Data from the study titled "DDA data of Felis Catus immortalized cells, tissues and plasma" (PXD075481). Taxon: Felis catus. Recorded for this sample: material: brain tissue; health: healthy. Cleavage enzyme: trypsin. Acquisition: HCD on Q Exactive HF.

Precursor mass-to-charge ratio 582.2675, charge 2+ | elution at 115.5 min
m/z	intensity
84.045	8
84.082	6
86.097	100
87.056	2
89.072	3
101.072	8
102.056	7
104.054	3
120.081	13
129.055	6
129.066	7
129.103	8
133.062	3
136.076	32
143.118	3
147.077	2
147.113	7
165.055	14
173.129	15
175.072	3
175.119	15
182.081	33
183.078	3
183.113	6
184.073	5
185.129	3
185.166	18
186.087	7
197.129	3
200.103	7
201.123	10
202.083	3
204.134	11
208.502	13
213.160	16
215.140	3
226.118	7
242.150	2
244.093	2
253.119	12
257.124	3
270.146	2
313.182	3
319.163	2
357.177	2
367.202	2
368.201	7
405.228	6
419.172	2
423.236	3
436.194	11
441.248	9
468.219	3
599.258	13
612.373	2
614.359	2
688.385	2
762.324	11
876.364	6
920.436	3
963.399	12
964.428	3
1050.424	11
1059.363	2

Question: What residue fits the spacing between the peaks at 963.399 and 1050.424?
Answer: The difference is 87.025, which corresponds to serine (S), residue mass 87.032.

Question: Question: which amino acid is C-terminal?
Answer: Arginine, i.e. R.

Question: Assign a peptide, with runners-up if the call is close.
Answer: LSSNYYC[+57.0215]TR, 99%

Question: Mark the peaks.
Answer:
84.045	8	unknown
84.082	6	unknown
86.097	100	L/I immonium
87.056	2	N immonium
89.072	3	unknown
101.072	8	unknown
102.056	7	unknown
104.054	3	unknown
120.081	13	unknown
129.055	6	unknown
129.066	7	unknown
129.103	8	unknown
133.062	3	unknown
136.076	32	Y immonium
143.118	3	unknown
147.077	2	internal-SS-CO
147.113	7	unknown
165.055	14	unknown
173.129	15	a2
175.072	3	internal-SS
175.119	15	y1
182.081	33	unknown
183.078	3	unknown
183.113	6	b2-H2O
184.073	5	internal-SN-H2O
185.129	3	unknown
185.166	18	unknown
186.087	7	unknown
197.129	3	unknown
200.103	7	unknown
201.123	10	b2
202.083	3	internal-SN
204.134	11	unknown
208.502	13	unknown
213.160	16	unknown
215.140	3	unknown
226.118	7	unknown
242.150	2	unknown
244.093	2	unknown
253.119	12	unknown
257.124	3	unknown
270.146	2	b3-H2O
313.182	3	unknown
319.163	2	unknown
357.177	2	unknown
367.202	2	unknown
368.201	7	unknown
405.228	6	unknown
419.172	2	y3-NH3
423.236	3	unknown
436.194	11	y3
441.248	9	unknown
468.219	3	unknown
599.258	13	y4
612.373	2	unknown
614.359	2	unknown
688.385	2	unknown
762.324	11	y5
876.364	6	y6
920.436	3	unknown
963.399	12	y7
964.428	3	unknown
1050.424	11	y8
1059.363	2	unknown